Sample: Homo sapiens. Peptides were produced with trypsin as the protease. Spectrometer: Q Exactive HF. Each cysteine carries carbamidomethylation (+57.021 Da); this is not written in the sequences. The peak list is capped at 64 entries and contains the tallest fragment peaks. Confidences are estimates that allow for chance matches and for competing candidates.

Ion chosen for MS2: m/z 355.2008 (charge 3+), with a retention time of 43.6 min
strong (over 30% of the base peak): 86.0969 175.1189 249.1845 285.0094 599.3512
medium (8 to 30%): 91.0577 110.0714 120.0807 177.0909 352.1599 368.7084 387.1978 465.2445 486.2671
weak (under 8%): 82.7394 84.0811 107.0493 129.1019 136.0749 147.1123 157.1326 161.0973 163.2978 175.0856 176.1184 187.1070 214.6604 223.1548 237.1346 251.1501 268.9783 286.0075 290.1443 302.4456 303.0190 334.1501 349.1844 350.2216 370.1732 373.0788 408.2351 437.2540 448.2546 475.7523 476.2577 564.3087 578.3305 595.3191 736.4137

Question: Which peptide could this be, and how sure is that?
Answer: IDVHLVPDR
Confidence in the match: 0.99
Alternative assignments: none in contention

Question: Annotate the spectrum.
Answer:
- 175.1189: y1+
- 290.1443: y2+
- 387.1978: y3+
- 486.2671: y4+
- 599.3512: y5+
- 736.4137: y6+
- 368.7084: y6++
- 475.7523: y8++
- 465.2445: b4+
- 578.3305: b5+
- 370.1732: y3-NH3+
- 437.2540: a4+
- 223.1548: int. HL-CO
- 237.1346: int. VH
- 251.1501: int. HL
- 352.1599: int. DVH
- 86.0969: imm(L/I)
- 110.0714: imm(H)